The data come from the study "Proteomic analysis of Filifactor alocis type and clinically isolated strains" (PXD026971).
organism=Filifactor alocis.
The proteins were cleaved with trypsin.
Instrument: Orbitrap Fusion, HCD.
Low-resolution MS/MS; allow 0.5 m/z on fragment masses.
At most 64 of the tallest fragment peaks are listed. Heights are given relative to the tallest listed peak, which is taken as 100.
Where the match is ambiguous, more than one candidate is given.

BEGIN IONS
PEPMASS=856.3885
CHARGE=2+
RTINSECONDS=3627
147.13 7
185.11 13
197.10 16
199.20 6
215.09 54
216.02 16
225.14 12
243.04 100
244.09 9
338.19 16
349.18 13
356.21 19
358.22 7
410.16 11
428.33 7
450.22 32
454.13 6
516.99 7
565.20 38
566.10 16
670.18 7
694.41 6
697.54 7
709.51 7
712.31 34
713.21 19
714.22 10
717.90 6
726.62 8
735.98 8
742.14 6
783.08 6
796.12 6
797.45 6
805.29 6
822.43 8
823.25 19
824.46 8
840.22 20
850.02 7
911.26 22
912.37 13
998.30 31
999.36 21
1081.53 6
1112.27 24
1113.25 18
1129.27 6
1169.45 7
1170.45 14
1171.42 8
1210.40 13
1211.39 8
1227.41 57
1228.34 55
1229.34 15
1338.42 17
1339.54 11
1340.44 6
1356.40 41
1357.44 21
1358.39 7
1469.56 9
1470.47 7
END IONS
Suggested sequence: ELLEDNSAQFDTSDK
Est. probability: 0.99
PTMs: none | Molecular formula: C71H110N18O31 | Error: +2.3 ppm | Bonds covered: 12 of 14 | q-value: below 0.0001 | Protein: Iron-only hydrogenase maturation rSAM protein HydG (hydG, D6GSQ0) | Organism: Filifactor alocis | Measured neutral mass: 1710.762 Da
Labelled peaks:
147.13 → y1
215.09 → a2
225.14 → b2-H2O
243.04 → b2
338.19 → b3-H2O
349.18 → y3
356.21 → b3
450.22 → y4
565.20 → y5
566.10 → y5 13C
712.31 → y6
713.21 → y6 13C
822.43 → y7-H2O
823.25 → y7-NH3
840.22 → y7
911.26 → y8
912.37 → y8 13C
998.30 → y9
999.36 → y9 13C
1112.27 → y10
1113.25 → y10 13C
1129.27 → b10-H2O
1210.40 → y11-NH3
1211.39 → y11-NH3 13C
1227.41 → y11
1228.34 → y11 13C
1338.42 → y12-H2O
1339.54 → y12-H2O 13C
1356.40 → y12
1357.44 → y12 13C
1469.56 → y13
1470.47 → y13 13C